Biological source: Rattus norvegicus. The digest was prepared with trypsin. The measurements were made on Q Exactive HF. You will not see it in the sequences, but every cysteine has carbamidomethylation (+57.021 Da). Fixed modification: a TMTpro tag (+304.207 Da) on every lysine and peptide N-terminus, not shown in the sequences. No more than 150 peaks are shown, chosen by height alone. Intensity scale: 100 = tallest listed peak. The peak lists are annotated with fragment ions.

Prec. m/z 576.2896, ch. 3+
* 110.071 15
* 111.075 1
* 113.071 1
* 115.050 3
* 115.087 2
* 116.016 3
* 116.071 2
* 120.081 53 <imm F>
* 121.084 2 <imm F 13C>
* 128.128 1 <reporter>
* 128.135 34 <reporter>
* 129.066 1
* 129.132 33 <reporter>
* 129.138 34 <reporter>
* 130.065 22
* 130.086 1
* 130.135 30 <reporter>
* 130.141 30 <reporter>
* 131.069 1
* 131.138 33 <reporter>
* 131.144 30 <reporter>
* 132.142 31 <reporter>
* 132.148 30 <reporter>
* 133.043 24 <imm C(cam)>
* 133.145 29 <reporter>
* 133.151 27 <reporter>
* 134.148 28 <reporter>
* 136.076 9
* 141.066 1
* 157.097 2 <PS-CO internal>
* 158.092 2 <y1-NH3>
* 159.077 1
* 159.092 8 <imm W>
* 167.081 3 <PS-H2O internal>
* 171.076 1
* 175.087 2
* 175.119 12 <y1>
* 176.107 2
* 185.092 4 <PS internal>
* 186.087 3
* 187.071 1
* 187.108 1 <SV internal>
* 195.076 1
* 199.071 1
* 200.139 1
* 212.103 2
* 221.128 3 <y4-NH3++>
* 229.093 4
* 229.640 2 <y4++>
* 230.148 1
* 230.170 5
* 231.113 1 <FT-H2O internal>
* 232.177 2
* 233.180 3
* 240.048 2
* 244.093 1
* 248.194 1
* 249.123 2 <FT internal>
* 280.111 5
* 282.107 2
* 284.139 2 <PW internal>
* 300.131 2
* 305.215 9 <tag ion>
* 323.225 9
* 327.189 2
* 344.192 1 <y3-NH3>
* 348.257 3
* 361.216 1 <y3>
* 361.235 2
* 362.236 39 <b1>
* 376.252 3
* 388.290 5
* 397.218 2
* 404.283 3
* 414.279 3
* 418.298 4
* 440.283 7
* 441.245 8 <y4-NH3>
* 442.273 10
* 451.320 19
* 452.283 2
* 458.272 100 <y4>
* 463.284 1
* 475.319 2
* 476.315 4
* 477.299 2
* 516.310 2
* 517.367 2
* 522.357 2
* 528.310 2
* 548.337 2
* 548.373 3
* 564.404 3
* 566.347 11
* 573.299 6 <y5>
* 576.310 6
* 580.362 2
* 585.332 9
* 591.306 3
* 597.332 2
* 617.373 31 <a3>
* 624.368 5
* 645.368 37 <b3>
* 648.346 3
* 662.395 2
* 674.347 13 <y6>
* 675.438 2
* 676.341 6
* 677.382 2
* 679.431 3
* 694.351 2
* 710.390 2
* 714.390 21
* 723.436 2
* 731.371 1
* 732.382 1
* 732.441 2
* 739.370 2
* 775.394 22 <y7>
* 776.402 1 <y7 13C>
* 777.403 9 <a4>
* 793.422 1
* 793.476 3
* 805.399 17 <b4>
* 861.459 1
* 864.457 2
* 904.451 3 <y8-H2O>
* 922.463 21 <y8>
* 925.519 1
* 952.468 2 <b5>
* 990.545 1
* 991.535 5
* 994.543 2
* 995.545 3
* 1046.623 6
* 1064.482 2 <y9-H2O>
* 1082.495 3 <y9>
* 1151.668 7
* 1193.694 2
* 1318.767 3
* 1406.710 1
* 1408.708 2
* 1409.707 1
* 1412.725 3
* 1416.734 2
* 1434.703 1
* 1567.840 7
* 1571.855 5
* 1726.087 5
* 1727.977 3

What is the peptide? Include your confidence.
GPWCFTTDPSVR 0.99

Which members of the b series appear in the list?
b1, b3, b4 and b5.

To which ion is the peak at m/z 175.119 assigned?
That peak, m/z 175.119, is y1: the last residue (R), charge 1+.

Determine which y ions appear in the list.
y1, y3, y4, y5, y6, y7, y8 and y9.